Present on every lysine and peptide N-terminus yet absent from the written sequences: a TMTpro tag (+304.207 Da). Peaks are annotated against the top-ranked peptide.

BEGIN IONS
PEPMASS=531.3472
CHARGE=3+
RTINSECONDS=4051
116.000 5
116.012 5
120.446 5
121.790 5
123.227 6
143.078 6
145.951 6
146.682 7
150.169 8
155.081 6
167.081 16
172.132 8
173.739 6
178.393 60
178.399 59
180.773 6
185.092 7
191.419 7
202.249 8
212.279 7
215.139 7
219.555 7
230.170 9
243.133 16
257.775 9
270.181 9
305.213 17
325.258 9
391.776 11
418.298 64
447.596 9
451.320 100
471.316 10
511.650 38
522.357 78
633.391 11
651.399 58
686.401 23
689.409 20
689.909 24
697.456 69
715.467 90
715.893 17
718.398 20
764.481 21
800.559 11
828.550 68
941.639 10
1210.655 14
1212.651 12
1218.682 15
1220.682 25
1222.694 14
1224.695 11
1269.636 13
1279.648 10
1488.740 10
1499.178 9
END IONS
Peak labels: 451.32 (y1 +K); 522.36 (y2 +A); 651.40 (y3 +E); 764.48 (y4 +L); 418.30 (b1 +L); 715.47 (b4 +IPS); 828.55 (b5 +I); 941.64 (b6 +L); 633.39 (y3-H2O); 697.46 (b4-H2O); 800.56 (a5); 167.08 (int. PS-H2O); 185.09 (int. PS); 215.14 (int. LE-CO); 243.13 (int. LE); 305.21 (intact tag)
Proposed peptide: LIPSILEAK
Conf.: 99%
Mods: only the fixed ones | Chemical formula: C62[13C]14H132N12[15N]4O19 | Theoretical neutral mass: 1591.0206 Da | Matched intensity: 53% | Protein match: Transcriptional regulatory protein ASH1 (ASH1, P34233) | Residues: 264-272 | Species: Saccharomyces cerevisiae | Neutral mass: 1591.020 Da | Stretches of unproven order: I2-S4

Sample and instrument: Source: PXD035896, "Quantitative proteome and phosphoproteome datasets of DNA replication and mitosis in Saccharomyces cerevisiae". The specimen is from Saccharomyces cerevisiae. The protein sample was treated with trypsin for digestion. Note that fragmentation was by HCD.